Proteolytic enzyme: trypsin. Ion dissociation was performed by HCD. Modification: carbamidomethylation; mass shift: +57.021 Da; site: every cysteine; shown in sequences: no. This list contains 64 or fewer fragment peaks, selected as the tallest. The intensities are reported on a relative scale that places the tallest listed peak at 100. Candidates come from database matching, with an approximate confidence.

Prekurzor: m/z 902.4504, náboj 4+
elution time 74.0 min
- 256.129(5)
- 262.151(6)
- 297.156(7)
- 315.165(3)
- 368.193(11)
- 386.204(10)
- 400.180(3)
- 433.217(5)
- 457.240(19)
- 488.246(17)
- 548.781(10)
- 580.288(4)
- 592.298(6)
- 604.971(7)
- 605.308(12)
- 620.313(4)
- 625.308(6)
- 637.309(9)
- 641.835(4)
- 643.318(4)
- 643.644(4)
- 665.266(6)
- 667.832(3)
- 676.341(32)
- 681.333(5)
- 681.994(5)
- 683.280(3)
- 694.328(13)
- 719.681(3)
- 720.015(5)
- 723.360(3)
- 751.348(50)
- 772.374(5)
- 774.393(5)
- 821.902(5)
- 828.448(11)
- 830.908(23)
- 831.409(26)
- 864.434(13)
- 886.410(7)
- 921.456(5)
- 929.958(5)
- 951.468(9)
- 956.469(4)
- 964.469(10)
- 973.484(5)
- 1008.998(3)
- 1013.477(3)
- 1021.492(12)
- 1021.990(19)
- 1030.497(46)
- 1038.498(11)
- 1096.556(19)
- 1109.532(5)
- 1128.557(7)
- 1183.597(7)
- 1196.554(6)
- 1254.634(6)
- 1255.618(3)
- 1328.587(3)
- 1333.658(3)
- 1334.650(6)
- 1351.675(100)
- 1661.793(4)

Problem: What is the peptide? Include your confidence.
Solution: (carb)-GITAAFKPTSQHYTNPTSNPVPASPINFHPESR (99%)

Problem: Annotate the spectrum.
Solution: y2+ (262.151) | y4+ (488.246) | y5+ (625.308) | y6+ (772.374) | y7+ (886.410) | y9+ (1096.556) | y9++ (548.781) | y10+ (1183.597) | y10++ (592.298) | y11+ (1254.634) | y12+ (1351.675) | y12++ (676.341) | y14++ (774.393) | b3+ (315.165) | b4+ (386.204) | b5+ (457.240) | b12++ (641.835) | b13++ (723.360) | b15++ (830.908) | b17++ (929.958) | b17+++ (620.313) | b18++ (973.484) | b19++ (1030.497) | b20+++ (719.681) | b21++ (1128.557) | y12-H2O+ (1333.658) | y12-NH3+ (1334.650) | y12-NH3++ (667.832) | b3-H2O+ (297.156) | b4-H2O+ (368.193) | b15-H2O++ (821.902) | b17-NH3++ (921.456) | b18-H2O++ (964.469) | b19-H2O++ (1021.492) | b19-NH3++ (1021.990) | internal PAS (256.129) | internal NPTS (400.180) | b20+++ isotope (720.015) | b15++ isotope (831.409)

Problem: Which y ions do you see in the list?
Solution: y2, y4, y5, y6, y7, y9, y10, y11, y12 and y14.

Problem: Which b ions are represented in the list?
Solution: b3, b4, b5, b12, b13, b15, b17, b18, b19, b20 and b21.